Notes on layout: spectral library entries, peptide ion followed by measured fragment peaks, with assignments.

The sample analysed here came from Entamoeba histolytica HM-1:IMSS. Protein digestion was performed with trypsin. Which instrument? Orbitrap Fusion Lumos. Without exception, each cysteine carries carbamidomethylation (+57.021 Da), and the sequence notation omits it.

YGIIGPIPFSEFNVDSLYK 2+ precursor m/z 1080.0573
155.081 (12) "internal-GP"; 183.149 (16) "internal-PI-CO"; 211.144 (3) "internal-PI"; 217.133 (8) "internal-PF-CO"; 221.092 (13) "b2"; 239.175 (3); 240.170 (6); 244.214 (3)
245.129 (4) "internal-PF"; 268.166 (11) "internal-IGP"; 278.114 (3); 289.155 (8); 306.181 (3) "a3"; 310.176 (6) "y2"; 332.160 (3) "internal-PFS"; 334.176 (35) "b3"
353.255 (8); 363.203 (6); 381.250 (4) "internal-IIGP"; 391.197 (12); 402.239 (7); 419.266 (7); 423.260 (2) "y3"; 461.204 (4) "internal-PFSE"
476.287 (8) "a5"; 488.252 (2); 504.282 (4) "b5"; 510.292 (9) "y4"; 573.340 (8) "a6"; 601.335 (10) "b6"; 608.273 (3) "internal-PFSEF"; 625.319 (7) "y5"
627.361 (10); 669.399 (2); 686.423 (5) "a7"; 714.345 (4) "y12-H2O++"; 714.420 (5) "b7"; 722.315 (4) "internal-PFSEFN"; 723.352 (21) "y12++"; 724.389 (5) "y6"
821.381 (8); 835.480 (4); 838.430 (9) "y7"; 854.489 (3); 934.552 (3); 936.409 (12); 985.498 (11) "y8"; 1023.449 (3)
1047.504 (2); 1114.543 (5) "y9"; 1118.522 (3); 1136.527 (4); 1146.552 (2); 1201.573 (19) "y10"; 1299.587 (2); 1348.645 (6) "y11"
1427.677 (5) "y12-H2O"; 1429.681 (4); 1445.694 (100) "y12"; 1558.782 (3) "y13"; 1655.828 (19) "y14"; 1694.859 (2); 1712.852 (30) "y15"; 1825.948 (2) "y16"
Match probability: 0.99

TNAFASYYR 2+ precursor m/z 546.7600
117.066 (5); 120.081 (46) "imm(F)"; 129.066 (28); 129.102 (25); 130.086 (8); 136.076 (23) "imm(Y)"; 141.066 (6); 143.118 (5)
145.061 (5); 147.113 (14); 152.034 (4); 157.134 (5); 158.092 (13) "y1-NH3"; 169.061 (10); 171.076 (13); 172.072 (6)
173.092 (8); 175.119 (28) "y1"; 181.061 (7); 185.165 (4); 186.087 (15) "internal-NA"; 188.103 (9) "a2"; 189.087 (7); 191.118 (8) "internal-AF-CO"
197.129 (4); 198.088 (6) "b2-H2O"; 199.071 (13) "b2-NH3"; 201.087 (6); 201.123 (4); 204.134 (8); 215.139 (5); 216.098 (85) "b2"
217.082 (11); 219.113 (6) "internal-AF"; 228.135 (5); 242.114 (15); 244.093 (5); 244.213 (29); 269.124 (5) "b3-H2O"; 270.108 (9) "b3-NH3"
287.135 (33) "b3"; 300.203 (13); 321.156 (11) "y2-NH3"; 338.183 (5) "y2"; 341.194 (9); 389.182 (24); 418.219 (5); 484.219 (4) "y3-NH3"
487.214 (5); 501.245 (9) "y3"; 504.257 (6); 529.250 (6); 588.278 (40) "y4"; 600.298 (4); 641.304 (5) "y5-H2O"; 659.314 (100) "y5"
674.362 (11); 721.375 (4); 803.412 (7); 806.382 (70) "y6"; 874.440 (8); 877.419 (76) "y7"; 991.461 (6) "y8"; 1021.513 (4)
Match probability: 0.99